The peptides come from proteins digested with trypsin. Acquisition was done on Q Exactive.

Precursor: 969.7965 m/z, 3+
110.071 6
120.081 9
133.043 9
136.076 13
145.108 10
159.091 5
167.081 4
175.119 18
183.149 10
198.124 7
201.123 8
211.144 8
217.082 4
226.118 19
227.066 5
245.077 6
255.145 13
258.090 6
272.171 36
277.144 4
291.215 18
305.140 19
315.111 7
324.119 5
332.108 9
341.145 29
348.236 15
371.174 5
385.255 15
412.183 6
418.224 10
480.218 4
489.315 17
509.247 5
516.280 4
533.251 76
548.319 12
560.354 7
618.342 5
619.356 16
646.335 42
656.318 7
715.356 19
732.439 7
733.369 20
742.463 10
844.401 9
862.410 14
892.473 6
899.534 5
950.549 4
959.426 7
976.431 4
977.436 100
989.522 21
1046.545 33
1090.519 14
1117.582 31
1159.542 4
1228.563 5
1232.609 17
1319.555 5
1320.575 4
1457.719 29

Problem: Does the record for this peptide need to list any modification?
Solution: Yes, report an iTRAQ 4-plex tag on the N-terminus, carbamidomethylation on C1, carbamidomethylation on C9 and carbamidomethylation on C18.

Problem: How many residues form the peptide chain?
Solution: It has 24 residues.

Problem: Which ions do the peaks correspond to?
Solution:
175.119 → y1 +R
272.171 → y2 +P
385.255 → y3 +L
548.319 → y4 +Y
619.356 → y5 +A
732.439 → y6 +L
892.473 → y7 +C[Carbamidomethyl]
989.522 → y8 +P
1046.545 → y9 +G
1117.582 → y10 +A
1232.609 → y11 +D
1457.719 → y13 +PQ
305.140 → b1 +[iTRAQ4plex]-C[Carbamidomethyl]
418.224 → b2 +L
533.251 → b3 +D
646.335 → b4 +L
733.369 → b5 +S
862.410 → b6 +E
977.436 → b7 +D
1090.519 → b8 +I
255.145 → y2-NH3
715.356 → b5-H2O
844.401 → b6-H2O
959.426 → b7-H2O
277.144 → a1
618.342 → a4
183.149 → int LP-CO
198.124 → int PQ-CO
201.123 → int LS
211.144 → int LP
217.082 → int SE
226.118 → int PQ
227.066 → int ED-H2O
245.077 → int ED
258.090 → int PC[Carbamidomethyl]
315.111 → int GPC[Carbamidomethyl]
332.108 → int SED
341.145 → int PQD
371.174 → int PC[Carbamidomethyl]L
412.183 → int PQDA
133.043 → imm. C(cam)
136.076 → imm. Y
145.108 → intact tag

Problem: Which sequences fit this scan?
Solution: [iTRAQ4plex]-C[Carbamidomethyl]LDLSEDIC[Carbamidomethyl]SLPQDAGPC[Carbamidomethyl]LAYLPR
Probability correct: 0.99